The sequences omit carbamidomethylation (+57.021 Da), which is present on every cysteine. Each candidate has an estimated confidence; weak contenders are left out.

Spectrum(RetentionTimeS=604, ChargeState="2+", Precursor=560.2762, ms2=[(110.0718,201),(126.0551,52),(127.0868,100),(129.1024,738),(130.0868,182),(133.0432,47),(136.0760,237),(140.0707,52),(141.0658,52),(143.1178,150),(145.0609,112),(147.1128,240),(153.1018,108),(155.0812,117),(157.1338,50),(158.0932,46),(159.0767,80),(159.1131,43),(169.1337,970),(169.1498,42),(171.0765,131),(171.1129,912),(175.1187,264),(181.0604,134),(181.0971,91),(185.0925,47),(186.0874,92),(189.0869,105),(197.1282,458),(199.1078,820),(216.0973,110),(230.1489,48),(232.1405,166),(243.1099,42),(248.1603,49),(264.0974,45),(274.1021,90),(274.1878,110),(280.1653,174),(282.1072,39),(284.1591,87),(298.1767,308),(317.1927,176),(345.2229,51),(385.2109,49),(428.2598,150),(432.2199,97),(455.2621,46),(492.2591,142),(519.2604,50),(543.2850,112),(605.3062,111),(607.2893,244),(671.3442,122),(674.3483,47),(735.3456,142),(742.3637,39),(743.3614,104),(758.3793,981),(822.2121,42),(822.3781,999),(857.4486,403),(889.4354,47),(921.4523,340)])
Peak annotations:
y1-17: 158.0932
a2: 171.1129
y1: 175.1187
b2-18: 181.0971
b2: 199.1078
y2: 232.1405
b3-18: 280.1653
int. PVS: 284.1591
b3: 298.1767
y3: 345.2229
b4: 385.2109
y4-64: 428.2598
y4: 492.2591
y5-64: 543.2850
y5: 607.2893
y6-64: 671.3442
y6: 735.3456
y7-64: 758.3793
y7: 822.3781
y8-64: 857.4486
y8: 921.4523
Possible peptides:
* TPVSQDM[+15.9949]LGR, 99%
Elemental formula: C45H78N14O17S
Monoisotopic mass: 1118.5390 Da
Mass error: -1.0 ppm
Explained intensity: 53%
Bond coverage: 8 of 9
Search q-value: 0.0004
Neutral mass: 1118.538 Da

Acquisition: Protein digestion was performed with trypsin. Acquisition instrument: Q Exactive.